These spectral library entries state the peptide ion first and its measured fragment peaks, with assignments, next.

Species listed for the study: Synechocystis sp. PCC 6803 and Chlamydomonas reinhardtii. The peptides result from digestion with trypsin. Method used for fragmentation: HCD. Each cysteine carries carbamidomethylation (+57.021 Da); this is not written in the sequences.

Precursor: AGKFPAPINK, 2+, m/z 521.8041
129.102=10000 y1-H2O
136.076=1088
168.517=952
175.118=1077
186.123=3462 internal GK
186.737=1002
225.098=1611
226.278=8203
231.149=967
257.160=2100 b3
261.156=2465 y2
263.675=870
265.001=909
301.017=884
329.395=951
386.217=1598 b4-H2O
404.229=4023 b4
428.259=992
471.292=6367 y4
542.328=1012 y5
572.318=1405 b6
616.339=988
639.378=6460 y6
786.451=2798 y7
840.461=1260
Conf.: very high